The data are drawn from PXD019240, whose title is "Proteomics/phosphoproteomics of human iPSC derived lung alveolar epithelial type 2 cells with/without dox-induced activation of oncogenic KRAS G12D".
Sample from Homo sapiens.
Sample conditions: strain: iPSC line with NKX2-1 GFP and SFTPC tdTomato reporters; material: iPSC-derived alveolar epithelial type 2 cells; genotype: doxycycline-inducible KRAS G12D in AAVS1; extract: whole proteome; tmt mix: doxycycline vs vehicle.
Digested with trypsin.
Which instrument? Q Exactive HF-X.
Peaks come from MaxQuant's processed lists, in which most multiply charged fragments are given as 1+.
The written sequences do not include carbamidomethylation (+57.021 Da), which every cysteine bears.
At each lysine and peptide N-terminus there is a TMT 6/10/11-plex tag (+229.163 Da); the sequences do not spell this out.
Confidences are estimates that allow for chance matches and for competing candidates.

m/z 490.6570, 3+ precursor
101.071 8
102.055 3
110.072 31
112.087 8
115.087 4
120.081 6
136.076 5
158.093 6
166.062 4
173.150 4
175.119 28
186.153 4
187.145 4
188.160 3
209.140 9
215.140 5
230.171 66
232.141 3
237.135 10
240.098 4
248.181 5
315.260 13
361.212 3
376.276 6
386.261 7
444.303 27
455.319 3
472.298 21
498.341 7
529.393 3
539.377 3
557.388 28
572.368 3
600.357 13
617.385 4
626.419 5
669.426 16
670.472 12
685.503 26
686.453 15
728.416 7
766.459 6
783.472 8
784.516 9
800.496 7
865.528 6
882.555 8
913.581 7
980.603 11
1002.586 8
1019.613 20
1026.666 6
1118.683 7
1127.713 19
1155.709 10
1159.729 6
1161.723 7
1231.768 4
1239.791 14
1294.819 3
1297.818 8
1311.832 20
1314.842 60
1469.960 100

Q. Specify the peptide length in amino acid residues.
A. Peptide length = 9 residues.

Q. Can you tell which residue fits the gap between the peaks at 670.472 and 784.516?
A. Taking the difference yields 114.044, in agreement with asparagine (N), residue mass 114.043.

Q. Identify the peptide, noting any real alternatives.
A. LTLLNPKGR
P(correct): 99%

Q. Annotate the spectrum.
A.
- Imm-R-NH3, 112.087
- y1-NH3, 158.093
- y1, 175.119
- tag ion, 230.171
- y2, 232.141
- a1, 315.260
- b2, 444.303
- a3, 529.393
- b3-H2O, 539.377
- b3, 557.388
- y3-NH3, 572.368
- y4-NH3, 669.426
- b4, 670.472
- y4, 686.453
- y5-NH3, 783.472
- b5, 784.516
- y5, 800.496
- y6, 913.581
- y7, 1026.666
- y8, 1127.713
- parent, 1469.960